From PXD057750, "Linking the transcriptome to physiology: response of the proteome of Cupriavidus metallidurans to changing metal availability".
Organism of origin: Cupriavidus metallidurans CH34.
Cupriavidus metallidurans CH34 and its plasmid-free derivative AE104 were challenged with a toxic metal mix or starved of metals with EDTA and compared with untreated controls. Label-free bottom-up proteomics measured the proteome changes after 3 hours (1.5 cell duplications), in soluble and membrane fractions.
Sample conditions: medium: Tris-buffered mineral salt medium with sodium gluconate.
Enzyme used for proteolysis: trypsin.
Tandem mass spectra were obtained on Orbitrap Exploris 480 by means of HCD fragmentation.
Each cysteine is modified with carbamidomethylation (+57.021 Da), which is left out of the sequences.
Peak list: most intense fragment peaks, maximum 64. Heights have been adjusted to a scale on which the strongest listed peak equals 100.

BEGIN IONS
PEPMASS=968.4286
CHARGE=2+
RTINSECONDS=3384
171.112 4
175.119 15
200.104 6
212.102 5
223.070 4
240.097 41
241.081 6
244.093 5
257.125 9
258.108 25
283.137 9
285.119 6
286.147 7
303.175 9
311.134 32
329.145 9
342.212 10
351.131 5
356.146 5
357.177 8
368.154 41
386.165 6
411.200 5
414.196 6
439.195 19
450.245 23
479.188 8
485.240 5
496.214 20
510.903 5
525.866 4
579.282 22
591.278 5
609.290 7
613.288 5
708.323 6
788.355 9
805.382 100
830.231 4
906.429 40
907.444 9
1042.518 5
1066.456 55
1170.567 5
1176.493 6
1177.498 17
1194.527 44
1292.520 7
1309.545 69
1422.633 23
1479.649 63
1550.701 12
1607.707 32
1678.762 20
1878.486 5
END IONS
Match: EQAGAGLDQCTPEEFQR - very strong, 99%
Modifications: only the fixed ones; Molecular formula: C79H122N24O31S; Calculated monoisotopic mass: 1934.8429 Da; Intensity explained: 89%; Source protein: 2-oxo-4-hydroxy-4-carboxy-5-ureidoimidazoline decarboxylase (Rmet_0881, Q1LQ09); Measured neutral mass: 1934.843 Da; Order not shown by the fragments: E1-Q2
Assigned peaks: y1 175.119, y2 303.175, y3 450.245, y4 579.282, y5 708.323, y6 805.382, y7 906.429, y8 1066.456, y9 1194.527, y10 1309.545, y11 1422.633, y12 1479.649, y13 1550.701, y14 1607.707, y15 1678.762, b2 258.108, b3 329.145, b4 386.165, y2-NH3 286.147, y6-NH3 788.355, y9-H2O 1176.493, y9-NH3 1177.498, y10-NH3 1292.520, b2-H2O 240.097, b2-NH3 241.081, b3-H2O 311.134, b4-H2O 368.154, b5-H2O 439.195, b6-H2O 496.214, b7-H2O 609.290, GL internal 171.112, QA internal 200.104, DQ internal 244.093, QAG internal 257.125, PEE internal 356.146, LDQ internal 357.177, GLDQ internal 414.196